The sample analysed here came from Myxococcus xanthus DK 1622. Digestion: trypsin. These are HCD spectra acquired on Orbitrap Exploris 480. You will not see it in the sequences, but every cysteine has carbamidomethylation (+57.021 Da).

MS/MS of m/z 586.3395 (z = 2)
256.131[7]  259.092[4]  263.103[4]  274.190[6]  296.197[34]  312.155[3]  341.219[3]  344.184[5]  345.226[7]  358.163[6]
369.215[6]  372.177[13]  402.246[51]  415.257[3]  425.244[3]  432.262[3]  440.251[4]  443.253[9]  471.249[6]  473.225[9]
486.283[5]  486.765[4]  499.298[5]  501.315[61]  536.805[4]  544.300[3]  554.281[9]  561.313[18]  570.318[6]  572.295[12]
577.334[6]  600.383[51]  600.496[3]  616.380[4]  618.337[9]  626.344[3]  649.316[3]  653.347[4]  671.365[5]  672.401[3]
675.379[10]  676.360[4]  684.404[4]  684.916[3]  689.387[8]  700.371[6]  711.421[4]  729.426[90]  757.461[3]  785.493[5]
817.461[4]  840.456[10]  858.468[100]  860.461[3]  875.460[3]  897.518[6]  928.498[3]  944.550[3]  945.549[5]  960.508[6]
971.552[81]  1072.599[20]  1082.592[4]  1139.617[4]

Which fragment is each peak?
274.190 y2 +VR
345.226 y3 +A
402.246 y4 +G
501.315 y5 +V
600.383 y6 +V
729.426 y7 +E
858.468 y8 +E
971.552 y9 +L
486.283 y9++
1072.599 y10 +T
536.805 y10++
443.253 b4
572.295 b5 +E
671.365 b6 +V
711.421 y7-H2O
840.456 y8-H2O
296.197 b3-H2O
425.244 b4-H2O
554.281 b5-H2O
653.347 b6-H2O
415.257 a4
544.300 a5
577.334 prec-H2O++
259.092 internal EE
344.184 internal TLE
358.163 internal EEV
372.177 internal LEE
471.249 internal LEEV
473.225 internal TLEE

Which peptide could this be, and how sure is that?
VTLEEVVGAVR
Assignment confidence: high
Competing matches: nothing close

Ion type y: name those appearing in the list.
y2, y3, y4, y5, y6, y7, y8, y9 and y10.